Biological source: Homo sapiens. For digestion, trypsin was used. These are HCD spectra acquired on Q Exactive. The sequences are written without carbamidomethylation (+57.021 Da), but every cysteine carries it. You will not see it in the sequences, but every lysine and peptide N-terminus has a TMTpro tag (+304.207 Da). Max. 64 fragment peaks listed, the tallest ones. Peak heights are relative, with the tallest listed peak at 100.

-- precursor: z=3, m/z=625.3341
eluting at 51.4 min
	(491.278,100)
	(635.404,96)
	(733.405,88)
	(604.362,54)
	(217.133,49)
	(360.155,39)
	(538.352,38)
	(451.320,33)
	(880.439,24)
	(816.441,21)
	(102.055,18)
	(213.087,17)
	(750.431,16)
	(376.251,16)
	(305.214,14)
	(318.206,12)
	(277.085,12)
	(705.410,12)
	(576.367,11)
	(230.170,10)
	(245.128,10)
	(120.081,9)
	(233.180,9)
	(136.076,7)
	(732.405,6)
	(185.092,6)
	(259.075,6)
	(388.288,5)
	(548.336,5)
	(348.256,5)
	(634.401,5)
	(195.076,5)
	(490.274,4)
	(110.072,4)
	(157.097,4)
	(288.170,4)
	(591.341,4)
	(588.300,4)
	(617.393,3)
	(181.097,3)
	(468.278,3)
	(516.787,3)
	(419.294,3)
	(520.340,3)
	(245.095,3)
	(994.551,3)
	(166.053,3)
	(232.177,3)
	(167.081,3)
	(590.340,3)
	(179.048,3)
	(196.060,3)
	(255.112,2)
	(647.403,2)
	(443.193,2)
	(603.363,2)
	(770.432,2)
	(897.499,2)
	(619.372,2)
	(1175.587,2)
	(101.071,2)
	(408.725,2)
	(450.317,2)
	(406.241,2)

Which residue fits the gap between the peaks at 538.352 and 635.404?
The distance between the peaks is 97.052, which fits the residue mass of proline (P), 97.053.

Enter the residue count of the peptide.
Number of residues: 11.

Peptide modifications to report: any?
Yes, it carries oxidation on M5.

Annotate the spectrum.
* 102.055 = imm E
* 120.081 = imm F
* 157.097 = int(PS-CO)
* 167.081 = int(PS-H2O)
* 185.092 = int(PS)
* 213.087 = int(DP)
* 217.133 = int(PF-CO)
* 245.095 = int(M[Oxidation]P)
* 245.128 = int(PF)
* 259.075 = int(EM[Oxidation]-H2O)
* 277.085 = int(EM[Oxidation])
* 305.214 = intact tag
* 318.206 = y3++
* 348.256 = a1
* 360.155 = int(PFD)
* 376.251 = b1
* 451.320 = y1
* 491.278 = b2
* 520.340 = y2-H2O
* 538.352 = y2
* 576.367 = a3
* 604.362 = b3
* 617.393 = y3-H2O
* 635.404 = y3
* 705.410 = a4
* 733.405 = b4
* 750.431 = y4
* 816.441 = b5-CH4SO
* 880.439 = b5
* 897.499 = y5
* 994.551 = y6
* 1175.587 = b8-CH4SO

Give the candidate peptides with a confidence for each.
ADIEM[Oxidation]PFDPSK 99%

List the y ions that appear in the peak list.
y1, y2, y3, y4, y5 and y6.

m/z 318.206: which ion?
That's y3++ at m/z 318.206, in other words the last 3 residues (PSK), charge 2+.

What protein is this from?
Filamin-B (FLNB, O75369), residues 1125 to 1135.

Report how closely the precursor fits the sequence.
The mass error is +0.9 ppm, as the calculated m/z is 625.3336.